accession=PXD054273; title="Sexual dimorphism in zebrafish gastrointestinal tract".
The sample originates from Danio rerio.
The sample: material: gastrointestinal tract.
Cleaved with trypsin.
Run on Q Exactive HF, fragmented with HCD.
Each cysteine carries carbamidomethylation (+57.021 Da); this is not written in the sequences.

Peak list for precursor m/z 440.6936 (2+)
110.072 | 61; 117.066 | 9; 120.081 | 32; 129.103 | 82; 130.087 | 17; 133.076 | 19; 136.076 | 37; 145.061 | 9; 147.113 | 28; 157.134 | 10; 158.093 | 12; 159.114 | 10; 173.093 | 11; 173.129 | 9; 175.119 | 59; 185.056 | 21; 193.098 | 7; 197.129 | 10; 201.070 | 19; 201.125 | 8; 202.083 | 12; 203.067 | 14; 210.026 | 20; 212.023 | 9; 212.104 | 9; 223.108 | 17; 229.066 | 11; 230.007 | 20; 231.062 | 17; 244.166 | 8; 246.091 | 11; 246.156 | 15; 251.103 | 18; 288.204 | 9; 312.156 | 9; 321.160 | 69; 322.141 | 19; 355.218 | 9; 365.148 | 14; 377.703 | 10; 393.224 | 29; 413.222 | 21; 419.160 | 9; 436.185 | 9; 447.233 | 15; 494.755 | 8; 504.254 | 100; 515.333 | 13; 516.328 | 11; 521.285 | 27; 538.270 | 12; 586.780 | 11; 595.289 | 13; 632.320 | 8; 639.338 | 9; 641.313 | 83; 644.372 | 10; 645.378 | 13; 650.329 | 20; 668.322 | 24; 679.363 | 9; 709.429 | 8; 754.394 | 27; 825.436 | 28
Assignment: DDEQFAR, probability 0.99
Chemical formula: C36H53N11O15 | Calculated mass: 879.3723 Da | Explained intensity: 25% | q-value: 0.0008 | Source protein: Pituitary tumor-transforming gene 1 protein-interacting protein (pttg1ip2, A0A8M9PNF1) | Order not shown by the fragments: none
Fragment assignments:
F immonium 120.081
y1-NH3 158.093
y1 175.119
a2 203.067
b2 231.062
y2 246.156
y3 393.224
y4-NH3 504.254
y4 521.285
y5-H2O 632.320
y5 650.329
Probable co-eluting peptide: MNSYAIHGSGAGR [z=3] - b2 246.091, y5 447.233, y7 641.313, y8 754.394, y9 825.436